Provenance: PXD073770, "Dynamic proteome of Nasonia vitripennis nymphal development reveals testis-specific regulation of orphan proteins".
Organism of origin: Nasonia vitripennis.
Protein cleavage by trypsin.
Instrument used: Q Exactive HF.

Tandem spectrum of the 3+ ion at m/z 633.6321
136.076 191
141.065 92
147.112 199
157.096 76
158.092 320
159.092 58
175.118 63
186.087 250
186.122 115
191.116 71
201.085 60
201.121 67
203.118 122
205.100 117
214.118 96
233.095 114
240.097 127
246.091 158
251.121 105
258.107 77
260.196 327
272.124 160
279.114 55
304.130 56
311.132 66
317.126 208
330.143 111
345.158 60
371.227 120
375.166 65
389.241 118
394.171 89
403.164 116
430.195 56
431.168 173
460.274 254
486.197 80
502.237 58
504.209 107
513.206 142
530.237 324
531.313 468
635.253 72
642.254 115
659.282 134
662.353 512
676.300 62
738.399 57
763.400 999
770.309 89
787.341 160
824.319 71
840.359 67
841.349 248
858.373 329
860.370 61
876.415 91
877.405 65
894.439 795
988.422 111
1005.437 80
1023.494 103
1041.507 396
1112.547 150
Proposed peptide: NAMNVEQAFMTMAAEIK
Confidence: very high
Calculated mass: 1897.8736 Da
Mass error: +0.4 ppm
Backbone bonds with an ion: 15 of 16
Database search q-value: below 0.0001
Source protein: Ras-related protein Rab-1A (100114465, A0A7M7GC71)
Location: 157-173
Organism: Nasonia vitripennis
Peaks accounted for:
147.112	y1
260.196	y2
389.241	y3
460.274	y4
531.313	y5
662.353	y6
763.400	y7
894.439	y8
1041.507	y9
1112.547	y10
186.087	b2
317.126	b3
431.168	b4
530.237	b5
659.282	b6
787.341	b7
858.373	b8
1005.437	b9
371.227	y3-H2O
877.405	y8-NH3
1023.494	y9-H2O
513.206	b5-NH3
642.254	b6-NH3
770.309	b7-NH3
840.359	b8-H2O
841.349	b8-NH3
988.422	b9-NH3
158.092	a2
186.122	int(NV-CO)
201.085	int(AE)
205.100	int(MT-CO)
214.118	int(NV)
233.095	int(MT)
240.097	int(EQ-H2O)
246.091	int(MN)
251.121	int(FM-CO)
258.107	int(EQ)
272.124	int(AAE)
279.114	int(FM)
304.130	int(TMA)
345.158	int(MNV)
375.166	int(TMAA)
403.164	int(MAAE)